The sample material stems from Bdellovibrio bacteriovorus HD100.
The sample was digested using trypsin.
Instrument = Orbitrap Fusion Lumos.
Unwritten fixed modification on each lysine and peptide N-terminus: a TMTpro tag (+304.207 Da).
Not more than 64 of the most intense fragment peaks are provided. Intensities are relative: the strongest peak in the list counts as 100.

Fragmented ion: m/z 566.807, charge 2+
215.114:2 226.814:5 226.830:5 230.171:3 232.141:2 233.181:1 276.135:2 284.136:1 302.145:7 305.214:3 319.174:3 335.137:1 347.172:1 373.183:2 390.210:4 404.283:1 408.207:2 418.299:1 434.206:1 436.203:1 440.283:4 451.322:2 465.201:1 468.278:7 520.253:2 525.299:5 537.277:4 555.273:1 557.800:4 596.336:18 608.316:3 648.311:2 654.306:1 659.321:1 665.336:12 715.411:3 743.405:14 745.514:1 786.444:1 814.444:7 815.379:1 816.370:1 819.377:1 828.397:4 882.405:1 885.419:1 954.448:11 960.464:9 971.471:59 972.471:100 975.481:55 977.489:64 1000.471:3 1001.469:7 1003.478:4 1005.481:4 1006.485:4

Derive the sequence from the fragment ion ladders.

The precursor's neutral mass is 1131.599 Da, given m/z 566.807 and charge 2+.

y fragments, read from the C-terminus, starting with one water and one proton (19.018):
y2 232.141: +213.123 = a gap, perhaps G + R, or N + V
y3 319.174: +87.033 = S
y4 390.210: +71.036 = A
y5 537.277: +147.067 = F
y6 608.316: +71.039 = A
y7 665.336: +57.020 = G
From the last y ion up to MH+: 467.27 = Y with the terminal +304.21

Stepping through the b ions from the N-terminus, beginning from a proton (1.007):
b1 468.278: +467.271 = Y with the terminal +304.21
b2 525.299: +57.021 = G
b3 596.336: +71.037 = A
b4 743.405: +147.069 = F
b5 814.444: +71.039 = A
What remains between the final b ion and the whole peptide (MH+, less water)? 300.15 = residues left unassigned

The steps fix YGAFAS[213.123], where a mass stands for residues that they leave open.

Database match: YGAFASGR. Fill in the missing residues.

The gap of 213.123 is GR, calculated 213.123.
Whole peptide: calculated 1131.600 Da, measured 1131.599.

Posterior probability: 99%
What each peak is: y2 (232.141), y3 (319.174), y4 (390.210), y5 (537.277), y6 (608.316), y7 (665.336), b1 (468.278), b2 (525.299), b3 (596.336), b4 (743.405), b5 (814.444), y2-NH3 (215.114), y3-NH3 (302.145), y4-NH3 (373.183), y5-NH3 (520.253), y7-NH3 (648.311), a1 (440.283), a4 (715.411), a5 (786.444), prec-H2O^2+ (557.800), internal GAF (276.135), internal GAFA (347.172), intact tag (305.214)